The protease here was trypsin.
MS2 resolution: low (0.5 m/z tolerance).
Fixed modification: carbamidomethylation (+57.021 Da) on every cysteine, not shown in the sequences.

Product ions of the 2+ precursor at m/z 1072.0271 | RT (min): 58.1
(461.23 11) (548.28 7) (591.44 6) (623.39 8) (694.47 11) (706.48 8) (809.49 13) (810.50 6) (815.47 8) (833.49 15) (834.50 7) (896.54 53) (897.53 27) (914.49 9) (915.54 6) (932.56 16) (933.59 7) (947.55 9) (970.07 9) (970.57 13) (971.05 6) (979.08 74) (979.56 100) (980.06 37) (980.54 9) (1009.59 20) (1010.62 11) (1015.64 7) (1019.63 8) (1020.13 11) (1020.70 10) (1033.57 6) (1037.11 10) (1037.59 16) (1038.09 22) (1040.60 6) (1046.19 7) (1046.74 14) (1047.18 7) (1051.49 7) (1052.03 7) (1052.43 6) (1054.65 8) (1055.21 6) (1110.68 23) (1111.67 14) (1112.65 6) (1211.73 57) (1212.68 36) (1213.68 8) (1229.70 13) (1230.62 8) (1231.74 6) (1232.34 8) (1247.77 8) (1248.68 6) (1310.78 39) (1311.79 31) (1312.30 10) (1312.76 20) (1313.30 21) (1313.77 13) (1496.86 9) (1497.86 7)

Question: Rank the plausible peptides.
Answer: VSPM[+15.9949]TDSVVTTISDATAEFR
ID confidence: 98%

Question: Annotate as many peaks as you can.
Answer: 623.39 (y5), 694.47 (y6), 706.48 (a7), 809.49 (y7), 810.50 (y7 iso1), 815.47 (b8-H2O), 833.49 (b8), 834.50 (b8 iso1), 896.54 (y8), 897.53 (y8 iso1), 914.49 (b9-H2O), 932.56 (b9), 933.59 (b9 iso1), 970.07 (y18-H2O 2+), 979.08 (y18 2+), 1009.59 (y9), 1010.62 (y9 iso1), 1015.64 (b10-H2O), 1033.57 (b10), 1110.68 (y10), 1111.67 (y10 iso1), 1211.73 (y11), 1212.68 (y11 iso1), 1229.70 (b12-H2O), 1230.62 (b12-H2O iso1), 1247.77 (b12), 1248.68 (b12 iso1), 1310.78 (y12), 1311.79 (y12 iso1), 1496.86 (y14), 1497.86 (y14 iso1)

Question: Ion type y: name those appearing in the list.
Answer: y5, y6, y7, y8, y9, y10, y11, y12, y14 and y18.

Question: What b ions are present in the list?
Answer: b8, b9, b10 and b12.

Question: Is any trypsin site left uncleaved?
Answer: None present.